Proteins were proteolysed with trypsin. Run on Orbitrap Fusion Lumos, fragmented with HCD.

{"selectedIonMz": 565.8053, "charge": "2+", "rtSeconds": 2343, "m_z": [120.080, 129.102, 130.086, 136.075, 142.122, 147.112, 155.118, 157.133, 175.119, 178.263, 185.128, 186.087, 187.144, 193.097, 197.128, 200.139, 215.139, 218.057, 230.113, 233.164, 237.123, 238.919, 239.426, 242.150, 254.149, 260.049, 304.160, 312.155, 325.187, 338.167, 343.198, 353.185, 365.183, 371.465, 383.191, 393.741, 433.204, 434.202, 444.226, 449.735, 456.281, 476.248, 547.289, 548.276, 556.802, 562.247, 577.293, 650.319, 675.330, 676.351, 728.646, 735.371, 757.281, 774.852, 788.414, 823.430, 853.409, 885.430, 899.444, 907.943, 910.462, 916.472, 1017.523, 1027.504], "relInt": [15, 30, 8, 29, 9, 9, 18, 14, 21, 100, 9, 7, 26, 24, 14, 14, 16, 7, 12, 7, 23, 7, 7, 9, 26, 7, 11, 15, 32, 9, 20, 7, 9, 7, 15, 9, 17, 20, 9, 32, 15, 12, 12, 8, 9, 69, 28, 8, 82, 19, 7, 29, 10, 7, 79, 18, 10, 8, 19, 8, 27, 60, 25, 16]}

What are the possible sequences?
1. LTQLLEEER: 99%

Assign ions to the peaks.
175.12,y1
187.14,a2
197.13,b2-H2O
215.14,b2
230.11,int TQ
242.15,int QL
304.16,y2
325.19,b3-H2O
338.17,y5^2
343.20,b3
433.20,y3
449.74,y7-H2O^2
456.28,b4
556.80,parent-H2O^2
562.25,y4
675.33,y5
788.41,y6
899.44,y7-NH3
916.47,y7
1017.52,y8
Looks chimeric with: GYSFVTTAER, charge 2, m/z 565.78; its peaks: y4 476.25, y5 577.29, y7 823.43, y8 910.46